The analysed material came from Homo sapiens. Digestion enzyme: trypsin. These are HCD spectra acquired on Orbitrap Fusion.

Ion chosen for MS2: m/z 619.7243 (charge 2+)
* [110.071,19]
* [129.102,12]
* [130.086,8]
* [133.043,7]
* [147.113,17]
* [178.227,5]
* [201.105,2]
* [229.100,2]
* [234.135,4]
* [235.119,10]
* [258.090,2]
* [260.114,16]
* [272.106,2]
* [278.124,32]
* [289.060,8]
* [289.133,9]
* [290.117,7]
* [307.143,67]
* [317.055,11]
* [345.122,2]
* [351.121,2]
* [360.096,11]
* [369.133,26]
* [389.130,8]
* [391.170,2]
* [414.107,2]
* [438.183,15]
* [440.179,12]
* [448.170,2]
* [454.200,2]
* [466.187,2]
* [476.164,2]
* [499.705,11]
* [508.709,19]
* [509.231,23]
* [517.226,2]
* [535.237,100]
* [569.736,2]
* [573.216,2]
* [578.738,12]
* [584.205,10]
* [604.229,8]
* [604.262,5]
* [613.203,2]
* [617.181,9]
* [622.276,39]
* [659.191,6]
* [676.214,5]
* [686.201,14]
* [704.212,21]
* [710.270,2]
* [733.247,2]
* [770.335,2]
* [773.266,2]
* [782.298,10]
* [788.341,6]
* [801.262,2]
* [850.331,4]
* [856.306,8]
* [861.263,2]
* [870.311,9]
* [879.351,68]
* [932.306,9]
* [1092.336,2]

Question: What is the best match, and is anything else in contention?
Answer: AC[Carbamidomethyl]HPC[Trioxidation]SPMC[Carbamidomethyl]K (high, 90%)

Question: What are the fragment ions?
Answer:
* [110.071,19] [Imm-H]
* [129.102,12] [y1-H2O]
* [130.086,8] [y1-NH3]
* [133.043,7] [Imm-C(cam)]
* [147.113,17] [y1]
* [178.227,5] [unknown]
* [201.105,2] [internal PM-CO]
* [229.100,2] [internal PM]
* [234.135,4] [unknown]
* [235.119,10] [internal HP]
* [258.090,2] [unknown]
* [260.114,16] [unknown]
* [272.106,2] [unknown]
* [278.124,32] [unknown]
* [289.060,8] [unknown]
* [289.133,9] [y2-H2O]
* [290.117,7] [y2-NH3]
* [307.143,67] [y2]
* [317.055,11] [unknown]
* [345.122,2] [unknown]
* [351.121,2] [b3-H2O]
* [360.096,11] [unknown]
* [369.133,26] [b3]
* [389.130,8] [internal PMC[Carbamidomethyl]]
* [391.170,2] [unknown]
* [414.107,2] [unknown]
* [438.183,15] [y3]
* [440.179,12] [unknown]
* [448.170,2] [unknown]
* [454.200,2] [unknown]
* [466.187,2] [b4]
* [476.164,2] [internal SPMC[Carbamidomethyl]]
* [499.705,11] [unknown]
* [508.709,19] [unknown]
* [509.231,23] [unknown]
* [517.226,2] [y4-H2O]
* [535.237,100] [y4]
* [569.736,2] [unknown]
* [573.216,2] [unknown]
* [578.738,12] [unknown]
* [584.205,10] [y9²⁺]
* [604.229,8] [unknown]
* [604.262,5] [y5-H2O]
* [613.203,2] [unknown]
* [617.181,9] [b5]
* [622.276,39] [unknown]
* [659.191,6] [unknown]
* [676.214,5] [a6]
* [686.201,14] [b6-H2O]
* [704.212,21] [b6]
* [710.270,2] [unknown]
* [733.247,2] [unknown]
* [770.335,2] [unknown]
* [773.266,2] [y6]
* [782.298,10] [unknown]
* [788.341,6] [unknown]
* [801.262,2] [b7]
* [850.331,4] [unknown]
* [856.306,8] [unknown]
* [861.263,2] [unknown]
* [870.311,9] [y7]
* [879.351,68] [unknown]
* [932.306,9] [b8]
* [1092.336,2] [b9]

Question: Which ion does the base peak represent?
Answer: The m/z 535.237 peak is y4, meaning the last 4 residues (PMCK), charge 1+.

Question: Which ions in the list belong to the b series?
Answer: b3, b4, b5, b6, b7, b8 and b9.

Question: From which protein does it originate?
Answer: Receptor tyrosine-protein kinase erbB-2 (ERBB2, P04626), residues 191 to 200.